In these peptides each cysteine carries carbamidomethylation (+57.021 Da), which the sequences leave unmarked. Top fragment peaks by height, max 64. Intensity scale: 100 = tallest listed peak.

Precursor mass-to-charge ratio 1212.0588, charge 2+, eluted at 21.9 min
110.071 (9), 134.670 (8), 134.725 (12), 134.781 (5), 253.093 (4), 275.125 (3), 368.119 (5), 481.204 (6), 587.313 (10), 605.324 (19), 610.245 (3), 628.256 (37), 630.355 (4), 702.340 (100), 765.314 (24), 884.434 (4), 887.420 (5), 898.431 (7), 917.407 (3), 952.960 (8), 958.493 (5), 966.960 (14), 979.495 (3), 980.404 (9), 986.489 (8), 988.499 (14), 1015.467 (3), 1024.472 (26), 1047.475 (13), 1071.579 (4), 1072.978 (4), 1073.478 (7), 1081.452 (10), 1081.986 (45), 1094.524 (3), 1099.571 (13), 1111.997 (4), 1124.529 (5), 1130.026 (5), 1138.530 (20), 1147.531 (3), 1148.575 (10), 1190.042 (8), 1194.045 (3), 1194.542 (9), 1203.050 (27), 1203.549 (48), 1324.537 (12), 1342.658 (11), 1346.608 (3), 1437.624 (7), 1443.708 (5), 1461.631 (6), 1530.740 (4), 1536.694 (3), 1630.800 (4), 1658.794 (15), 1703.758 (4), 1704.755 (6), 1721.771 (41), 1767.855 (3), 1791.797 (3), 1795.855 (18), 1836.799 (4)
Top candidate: TVETRDGQVINETSQHHDDLE
Probability correct: 99%
Modified residues: none
Chemical formula: C98H155N31O41
Calculated monoisotopic mass: 2422.0997 Da
Precursor error: +1.4 ppm
Backbone bonds with an ion: 16 of 20
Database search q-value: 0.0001
Organism: Homo sapiens
Stretches of unproven order: T1-V2, T4-R5, G7-Q8, N11-E12
Marked peaks:
- 110.071: H immonium
- 253.093: internal-HD
- 275.125: internal-HH
- 368.119: internal-HDD
- 481.204: internal-HDDL
- 587.313: b5
- 610.245: y5-H2O
- 628.256: y5
- 702.340: b6
- 765.314: y6
- 887.420: b8
- 898.431: b16^2
- 958.493: a9
- 966.960: b17^2
- 980.404: y8
- 986.489: b9
- 1015.467: b18-H2O^2
- 1024.472: b18^2
- 1047.475: y18^2
- 1071.579: a10
- 1072.978: b19-H2O^2
- 1073.478: b19-NH3^2
- 1081.452: y9
- 1081.986: b19^2
- 1099.571: b10
- 1111.997: y19^2
- 1138.530: b20^2
- 1203.050: p-H2O^2
- 1203.549: p-NH3^2
- 1324.537: y11
- 1342.658: b12
- 1437.624: y12
- 1443.708: b13
- 1530.740: b14
- 1536.694: y13
- 1630.800: a15
- 1658.794: b15
- 1703.758: y15-H2O
- 1704.755: y15-NH3
- 1721.771: y15
- 1767.855: a16
- 1795.855: b16
- 1836.799: y16

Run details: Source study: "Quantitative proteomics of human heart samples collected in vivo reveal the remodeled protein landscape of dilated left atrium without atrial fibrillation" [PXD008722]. The biological source of the sample is Homo sapiens. The digestion used trypsin. Instrument: Q Exactive, HCD.